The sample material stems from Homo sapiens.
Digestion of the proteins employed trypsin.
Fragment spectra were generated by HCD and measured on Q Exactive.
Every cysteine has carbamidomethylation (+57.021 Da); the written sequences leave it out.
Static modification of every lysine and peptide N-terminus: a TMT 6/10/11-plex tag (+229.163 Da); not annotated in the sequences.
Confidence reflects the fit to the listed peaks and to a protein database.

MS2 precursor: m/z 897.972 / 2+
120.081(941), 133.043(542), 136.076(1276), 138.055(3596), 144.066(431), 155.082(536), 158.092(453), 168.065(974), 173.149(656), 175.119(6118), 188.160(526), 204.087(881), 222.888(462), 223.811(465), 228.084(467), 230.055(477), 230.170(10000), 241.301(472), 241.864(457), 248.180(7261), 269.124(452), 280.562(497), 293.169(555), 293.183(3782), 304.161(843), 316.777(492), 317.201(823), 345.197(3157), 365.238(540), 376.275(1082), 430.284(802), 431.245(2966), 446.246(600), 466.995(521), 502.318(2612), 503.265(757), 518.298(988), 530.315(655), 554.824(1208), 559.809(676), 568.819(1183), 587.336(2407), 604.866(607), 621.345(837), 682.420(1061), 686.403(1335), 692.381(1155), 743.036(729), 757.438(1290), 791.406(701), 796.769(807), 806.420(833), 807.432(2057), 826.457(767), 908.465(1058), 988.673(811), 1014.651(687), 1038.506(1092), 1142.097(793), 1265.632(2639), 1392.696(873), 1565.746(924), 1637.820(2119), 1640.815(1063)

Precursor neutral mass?
Applying (m/z − 1.00728) × 2 yields 1793.929 Da.

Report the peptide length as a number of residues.
14 amino acid residues.

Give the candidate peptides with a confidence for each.
SNVGVALTFNCVER, 99%

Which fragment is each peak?
120.081 Imm-F, 133.043 Imm-C(cam), 158.092 y1-NH3, 175.119 y1, 230.170 tag ion, 304.161 y2, 317.201 b1, 431.245 b2, 502.318 a3, 530.315 b3, 587.336 b4, 686.403 b5, 757.438 b6, 1038.506 y8, 1265.632 y11, 1392.696 b11

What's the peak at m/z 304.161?
m/z 304.161 corresponds to y2, i.e. the last 2 residues (ER), charge 1+.

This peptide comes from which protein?
Cartilage intermediate layer protein 1 (CILP, O75339), residues 1109 to 1122.

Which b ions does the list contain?
b1, b2, b3, b4, b5, b6 and b11.